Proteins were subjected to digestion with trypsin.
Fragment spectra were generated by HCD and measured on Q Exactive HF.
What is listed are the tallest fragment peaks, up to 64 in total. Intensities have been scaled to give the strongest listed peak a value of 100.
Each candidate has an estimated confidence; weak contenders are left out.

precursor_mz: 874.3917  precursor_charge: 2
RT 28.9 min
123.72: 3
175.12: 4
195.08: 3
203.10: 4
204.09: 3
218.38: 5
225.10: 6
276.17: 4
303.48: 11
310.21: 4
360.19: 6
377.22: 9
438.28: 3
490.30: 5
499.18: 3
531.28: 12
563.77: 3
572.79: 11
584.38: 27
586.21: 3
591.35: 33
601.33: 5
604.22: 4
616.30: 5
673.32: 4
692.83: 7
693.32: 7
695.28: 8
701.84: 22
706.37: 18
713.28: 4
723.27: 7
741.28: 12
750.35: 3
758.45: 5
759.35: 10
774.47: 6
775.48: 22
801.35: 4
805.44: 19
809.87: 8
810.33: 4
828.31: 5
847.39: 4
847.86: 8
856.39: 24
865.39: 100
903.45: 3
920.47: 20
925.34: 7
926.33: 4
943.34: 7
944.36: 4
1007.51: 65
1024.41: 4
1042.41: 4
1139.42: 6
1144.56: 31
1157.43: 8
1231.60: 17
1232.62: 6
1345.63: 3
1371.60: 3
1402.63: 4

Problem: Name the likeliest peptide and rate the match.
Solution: ETDGNSHSDVDTLTTR
Confidence: 0.99

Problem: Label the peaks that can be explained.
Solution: 175.12 [y_1] | 203.10 [a_2] | 225.10 [int. SH] | 276.17 [y_2] | 360.19 [y_3-NH3] | 377.22 [y_3] | 490.30 [y_4] | 499.18 [b_5-H2O] | 563.77 [y_10-H2O++] | 572.79 [y_10++] | 586.21 [b_6-H2O] | 591.35 [y_5] | 604.22 [b_6] | 616.30 [y_11++] | 673.32 [y_12++] | 692.83 [y_13-H2O++] | 693.32 [y_13-NH3++] | 701.84 [y_13++] | 706.37 [y_6] | 723.27 [b_7-H2O] | 741.28 [b_7] | 750.35 [y_14-H2O++] | 759.35 [y_14++] | 801.35 [y_15-NH3++] | 805.44 [y_7] | 809.87 [y_15++] | 828.31 [b_8] | 865.39 [prec-H2O++] | 903.45 [y_8-NH3] | 920.47 [y_8] | 925.34 [b_9-H2O] | 926.33 [b_9-NH3] | 943.34 [b_9] | 1007.51 [y_9] | 1024.41 [b_10-H2O] | 1042.41 [b_10] | 1139.42 [b_11-H2O] | 1144.56 [y_10] | 1157.43 [b_11] | 1231.60 [y_11] | 1345.63 [y_12] | 1402.63 [y_13]

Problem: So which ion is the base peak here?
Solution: Peak at m/z 865.39, assigned prec-H2O++: the whole peptide after loss of water.

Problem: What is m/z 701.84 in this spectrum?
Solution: The annotation at m/z 701.84 is y_13++, which stands for the last 13 residues (GNSHSDVDTLTTR), charge 2+.